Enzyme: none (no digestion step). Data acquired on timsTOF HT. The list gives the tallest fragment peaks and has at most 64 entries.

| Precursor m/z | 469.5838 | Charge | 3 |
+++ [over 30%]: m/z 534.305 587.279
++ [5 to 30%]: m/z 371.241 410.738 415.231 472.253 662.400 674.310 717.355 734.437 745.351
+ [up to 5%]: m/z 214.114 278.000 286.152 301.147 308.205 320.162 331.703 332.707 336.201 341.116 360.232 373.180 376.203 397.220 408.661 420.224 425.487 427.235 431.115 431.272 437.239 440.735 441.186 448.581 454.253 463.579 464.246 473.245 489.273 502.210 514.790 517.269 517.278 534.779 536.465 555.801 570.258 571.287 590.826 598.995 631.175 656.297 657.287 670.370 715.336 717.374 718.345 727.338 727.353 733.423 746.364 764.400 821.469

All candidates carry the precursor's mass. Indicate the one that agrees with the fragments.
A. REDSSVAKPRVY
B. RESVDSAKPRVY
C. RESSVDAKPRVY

Candidate B. Count of matched b and y ions: 8 for A, 10 for B and 8 for C.

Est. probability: 99%
Annotation: b2 (286.152); y5^2 (331.703); b3 (373.180); y7^2 (410.738); y3-NH3 (420.224); prec-H2O^3 (463.579); b4 (472.253); y4-NH3 (517.278); y4 (534.305); b5-NH3 (570.258); b5 (587.279); b6-H2O (656.297); b6-NH3 (657.287); y5 (662.400); b6 (674.310); a7 (717.355); b7-H2O (727.338); b7 (745.351)